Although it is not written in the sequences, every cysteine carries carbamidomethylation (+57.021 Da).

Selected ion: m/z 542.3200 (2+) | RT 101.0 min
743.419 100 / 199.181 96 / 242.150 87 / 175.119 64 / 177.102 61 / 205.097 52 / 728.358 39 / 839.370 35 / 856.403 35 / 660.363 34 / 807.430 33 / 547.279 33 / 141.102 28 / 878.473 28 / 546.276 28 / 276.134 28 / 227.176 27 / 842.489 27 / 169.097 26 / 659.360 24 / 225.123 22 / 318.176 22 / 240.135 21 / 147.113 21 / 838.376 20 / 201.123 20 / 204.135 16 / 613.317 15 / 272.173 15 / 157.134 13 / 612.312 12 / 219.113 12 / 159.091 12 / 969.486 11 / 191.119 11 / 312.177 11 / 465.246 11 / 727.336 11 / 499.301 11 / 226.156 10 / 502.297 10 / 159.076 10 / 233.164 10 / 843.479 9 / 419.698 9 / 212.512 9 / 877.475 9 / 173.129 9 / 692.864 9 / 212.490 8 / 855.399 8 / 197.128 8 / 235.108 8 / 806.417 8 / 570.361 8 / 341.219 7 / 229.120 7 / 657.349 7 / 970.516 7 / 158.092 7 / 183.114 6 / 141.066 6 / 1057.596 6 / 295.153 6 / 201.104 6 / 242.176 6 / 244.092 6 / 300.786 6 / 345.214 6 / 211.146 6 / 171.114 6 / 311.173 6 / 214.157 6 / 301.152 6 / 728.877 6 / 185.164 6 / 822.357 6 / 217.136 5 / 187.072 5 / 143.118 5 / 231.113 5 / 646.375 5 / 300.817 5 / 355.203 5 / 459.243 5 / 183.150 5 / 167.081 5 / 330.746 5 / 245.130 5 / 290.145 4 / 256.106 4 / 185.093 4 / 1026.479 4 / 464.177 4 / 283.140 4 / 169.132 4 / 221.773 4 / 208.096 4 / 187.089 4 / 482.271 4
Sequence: IQVPFPVQR - 0.99
Modifications: none; Calculated monoisotopic mass: 1082.6237 Da; Mass error: +1.6 ppm; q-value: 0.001; Protein match: E3 ubiquitin-protein ligase AMFR (Amfr, A0A0G2K437); Position in protein: 625-633; Observed mass: 1082.625 Da
Annotated peaks: y1+ 175.12 | y4+ 499.30 | y5+ 646.38 | y6+ 743.42 | y7+ 842.49 | b2+ 242.15 | b3+ 341.22 | y1-NH3+ 158.09 | y4-NH3+ 482.27 | b2-NH3+ 225.12 | a2+ 214.16

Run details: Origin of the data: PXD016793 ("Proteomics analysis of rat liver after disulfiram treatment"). Sample source (organism): Rattus norvegicus. Peptides were generated by digestion with trypsin. Recorded with HCD fragmentation (instrument: Q Exactive).